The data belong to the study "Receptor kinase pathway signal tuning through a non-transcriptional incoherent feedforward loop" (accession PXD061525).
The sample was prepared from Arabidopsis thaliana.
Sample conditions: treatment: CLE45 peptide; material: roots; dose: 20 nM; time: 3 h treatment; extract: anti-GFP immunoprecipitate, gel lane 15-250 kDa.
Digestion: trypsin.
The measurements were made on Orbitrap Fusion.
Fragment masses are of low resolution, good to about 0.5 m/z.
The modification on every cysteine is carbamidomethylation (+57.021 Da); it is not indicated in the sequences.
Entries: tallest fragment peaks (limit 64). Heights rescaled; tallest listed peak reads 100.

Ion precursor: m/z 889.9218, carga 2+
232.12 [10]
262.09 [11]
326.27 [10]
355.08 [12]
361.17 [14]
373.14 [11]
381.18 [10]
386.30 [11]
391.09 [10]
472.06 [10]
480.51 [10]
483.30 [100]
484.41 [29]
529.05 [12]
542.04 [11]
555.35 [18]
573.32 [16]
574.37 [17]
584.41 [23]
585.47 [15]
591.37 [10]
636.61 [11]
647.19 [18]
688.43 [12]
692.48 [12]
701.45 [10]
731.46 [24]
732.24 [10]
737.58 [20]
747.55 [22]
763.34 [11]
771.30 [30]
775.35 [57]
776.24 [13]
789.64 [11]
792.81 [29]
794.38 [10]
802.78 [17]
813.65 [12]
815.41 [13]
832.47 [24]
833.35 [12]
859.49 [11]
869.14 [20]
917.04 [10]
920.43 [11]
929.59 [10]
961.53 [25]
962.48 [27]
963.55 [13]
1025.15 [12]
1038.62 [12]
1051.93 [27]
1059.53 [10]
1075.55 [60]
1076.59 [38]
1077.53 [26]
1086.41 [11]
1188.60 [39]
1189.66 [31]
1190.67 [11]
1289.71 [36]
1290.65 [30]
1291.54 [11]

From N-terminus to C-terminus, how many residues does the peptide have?
16 residues.

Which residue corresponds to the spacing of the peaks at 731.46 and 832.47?
The two peaks differ by 101.01; this matches threonine (T), residue mass 101.05.

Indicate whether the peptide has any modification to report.
No.

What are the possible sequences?
ETCVTLNETFTPPGGR
Confidence: very high, 99%
Close rivals: none found

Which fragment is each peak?
y(2) = 232.12, y(4) = 386.30, y(5) = 483.30, y(6) = 584.41, y(7) = 731.46, y(8) = 832.47, y(9) = 961.53, y(10) = 1075.55, y(11) = 1188.60, y(12) = 1289.71, y(14)^2 = 775.35, b(3) = 391.09, b(5) = 591.37, y(8)-NH3 = 815.41, b(3)-H2O = 373.14, b(5)-H2O = 573.32, y(5) isotope = 484.41, y(8) isotope = 833.35, y(10) isotope = 1076.59, y(11) isotope = 1189.66, y(12) isotope = 1290.65